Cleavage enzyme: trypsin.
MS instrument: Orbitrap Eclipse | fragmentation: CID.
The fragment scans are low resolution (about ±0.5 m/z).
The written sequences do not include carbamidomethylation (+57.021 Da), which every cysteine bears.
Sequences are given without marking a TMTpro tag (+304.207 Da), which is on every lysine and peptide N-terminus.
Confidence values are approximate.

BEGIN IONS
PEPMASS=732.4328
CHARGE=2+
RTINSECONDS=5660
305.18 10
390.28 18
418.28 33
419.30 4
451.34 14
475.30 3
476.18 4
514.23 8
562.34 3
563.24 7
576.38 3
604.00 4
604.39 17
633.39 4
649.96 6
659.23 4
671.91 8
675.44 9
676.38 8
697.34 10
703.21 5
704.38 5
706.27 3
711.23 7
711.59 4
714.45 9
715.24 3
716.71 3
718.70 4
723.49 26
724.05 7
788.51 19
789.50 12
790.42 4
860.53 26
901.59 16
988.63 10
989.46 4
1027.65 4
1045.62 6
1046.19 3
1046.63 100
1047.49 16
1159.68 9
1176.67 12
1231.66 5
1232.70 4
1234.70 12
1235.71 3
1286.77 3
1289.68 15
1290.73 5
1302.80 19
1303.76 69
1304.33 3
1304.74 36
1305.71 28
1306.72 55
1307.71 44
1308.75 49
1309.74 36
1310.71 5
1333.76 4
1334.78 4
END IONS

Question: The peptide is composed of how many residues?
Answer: Residues: 11.

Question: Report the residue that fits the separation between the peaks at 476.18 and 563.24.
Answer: The spacing of 87.06 matches serine (S), whose residue mass is 87.03.

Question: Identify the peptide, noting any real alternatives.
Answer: IGEALLSGMIR 0.99

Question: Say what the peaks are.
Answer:
419.30 y(3)
476.18 y(4)
563.24 y(5)
789.50 y(7)
860.53 y(8)
1046.63 y(10)
418.28 b(1)
475.30 b(2)
604.39 b(3)
675.44 b(4)
788.51 b(5)
901.59 b(6)
988.63 b(7)
1045.62 b(8)
1176.67 b(9)
1289.68 b(10)
1027.65 b(8)-H2O
1159.68 b(9)-NH3
390.28 a(1)
576.38 a(3)
723.49 precursor-H2O++
790.42 y(7) 13C
989.46 b(7) 13C
1047.49 y(10) 13C
1290.73 b(10) 13C

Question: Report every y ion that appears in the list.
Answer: y3, y4, y5, y7, y8 and y10.